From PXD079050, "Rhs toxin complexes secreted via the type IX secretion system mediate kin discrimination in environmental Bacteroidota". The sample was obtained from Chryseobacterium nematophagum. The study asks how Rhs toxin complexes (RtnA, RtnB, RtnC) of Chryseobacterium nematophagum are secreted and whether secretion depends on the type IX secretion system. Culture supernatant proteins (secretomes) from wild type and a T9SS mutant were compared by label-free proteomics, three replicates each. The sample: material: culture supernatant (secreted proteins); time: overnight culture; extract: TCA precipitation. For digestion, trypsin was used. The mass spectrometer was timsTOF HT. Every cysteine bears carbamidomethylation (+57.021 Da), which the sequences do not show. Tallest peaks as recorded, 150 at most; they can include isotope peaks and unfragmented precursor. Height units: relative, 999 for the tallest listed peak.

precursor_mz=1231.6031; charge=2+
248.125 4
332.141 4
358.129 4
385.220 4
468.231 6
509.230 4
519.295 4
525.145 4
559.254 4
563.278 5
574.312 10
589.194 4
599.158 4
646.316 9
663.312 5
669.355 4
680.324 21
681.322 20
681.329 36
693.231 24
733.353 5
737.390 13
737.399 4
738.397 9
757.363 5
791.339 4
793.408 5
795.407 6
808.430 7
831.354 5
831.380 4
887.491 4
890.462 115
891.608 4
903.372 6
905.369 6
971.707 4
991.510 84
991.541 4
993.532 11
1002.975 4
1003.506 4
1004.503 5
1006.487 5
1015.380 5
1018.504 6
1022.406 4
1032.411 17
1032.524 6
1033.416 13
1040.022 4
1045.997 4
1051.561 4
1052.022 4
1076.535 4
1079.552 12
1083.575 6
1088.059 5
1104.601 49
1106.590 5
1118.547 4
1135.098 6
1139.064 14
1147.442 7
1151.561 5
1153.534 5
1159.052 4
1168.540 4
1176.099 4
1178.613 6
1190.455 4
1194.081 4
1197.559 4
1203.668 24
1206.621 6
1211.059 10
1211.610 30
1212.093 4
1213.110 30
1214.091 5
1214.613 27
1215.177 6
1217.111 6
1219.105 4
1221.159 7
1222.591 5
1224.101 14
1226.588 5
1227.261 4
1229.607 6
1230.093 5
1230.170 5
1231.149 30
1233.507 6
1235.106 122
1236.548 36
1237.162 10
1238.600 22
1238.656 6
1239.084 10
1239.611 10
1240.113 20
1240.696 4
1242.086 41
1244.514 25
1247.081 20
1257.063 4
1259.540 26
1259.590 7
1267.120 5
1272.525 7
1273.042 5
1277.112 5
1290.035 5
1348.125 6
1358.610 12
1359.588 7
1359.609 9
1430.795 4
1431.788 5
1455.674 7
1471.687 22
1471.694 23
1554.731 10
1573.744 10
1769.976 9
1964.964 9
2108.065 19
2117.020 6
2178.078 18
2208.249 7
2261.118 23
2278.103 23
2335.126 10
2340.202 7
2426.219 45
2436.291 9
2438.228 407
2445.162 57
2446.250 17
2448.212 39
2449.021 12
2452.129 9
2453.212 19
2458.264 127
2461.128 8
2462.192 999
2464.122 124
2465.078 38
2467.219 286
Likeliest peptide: SNSSDDSPLENLVLTPLPDGTYK [fairly confident]
Precursor mass error: +2.3 ppm; Intensity explained: 39%; Measured neutral mass: 2461.192 Da; Residues the ladder does not order: S1-N2, S3-S7, P8-L9, N11-L12, P18-K23
Ions assigned:
mz,ion
680.324,y6
693.231,b7
793.408,y7
890.462,y8
903.372,b9
991.510,y9
1015.380,b10-NH3
1032.411,b10
1033.416,b10 M+1
1104.601,y10
1203.668,y11
1222.591,parent-H2O++
1259.540,b12
1358.610,b13
1359.609,b13 M+1
1430.795,y13
1431.788,y13 M+1
1471.694,b14
1554.731,b15-H2O
1769.976,y16
2261.118,y21
2462.192,parent